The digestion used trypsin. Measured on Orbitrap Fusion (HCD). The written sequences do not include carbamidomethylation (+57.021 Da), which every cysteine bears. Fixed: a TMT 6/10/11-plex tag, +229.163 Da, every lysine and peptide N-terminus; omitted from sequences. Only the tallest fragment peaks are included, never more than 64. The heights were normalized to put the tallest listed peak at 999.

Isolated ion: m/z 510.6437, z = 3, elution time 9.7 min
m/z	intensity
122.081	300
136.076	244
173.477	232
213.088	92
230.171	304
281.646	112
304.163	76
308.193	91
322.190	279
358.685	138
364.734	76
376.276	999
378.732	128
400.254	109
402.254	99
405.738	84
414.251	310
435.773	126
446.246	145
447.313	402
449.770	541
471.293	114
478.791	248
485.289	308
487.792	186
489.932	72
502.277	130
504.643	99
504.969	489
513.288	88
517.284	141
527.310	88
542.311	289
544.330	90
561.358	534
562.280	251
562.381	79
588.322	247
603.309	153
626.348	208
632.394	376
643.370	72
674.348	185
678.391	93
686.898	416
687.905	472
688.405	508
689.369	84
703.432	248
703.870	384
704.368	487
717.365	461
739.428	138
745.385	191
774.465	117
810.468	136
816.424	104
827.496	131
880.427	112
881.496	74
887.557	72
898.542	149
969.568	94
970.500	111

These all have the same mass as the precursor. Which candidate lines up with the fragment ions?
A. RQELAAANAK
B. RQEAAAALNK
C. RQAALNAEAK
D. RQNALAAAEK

A
Matched b and y ions: 16 for A, 4 for B, 3 for C and 1 for D.

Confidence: 99%
Peaks accounted for: y1 376.28; y2 447.31; y3 561.36; y4 632.39; y5 703.43; y6 774.47; y7 887.56; b3 643.37; b3++ 322.19; b4++ 378.73; b5 827.50; b5++ 414.25; b6++ 449.77; b7 969.57; b7++ 485.29; b8++ 542.31; y3-NH3 544.33; b3-NH3 626.35; b4-NH3 739.43; b5-NH3 810.47; b5-NH3++ 405.74; parent-H2O+++ 504.64; parent-NH3+++ 504.97; whole tag 230.17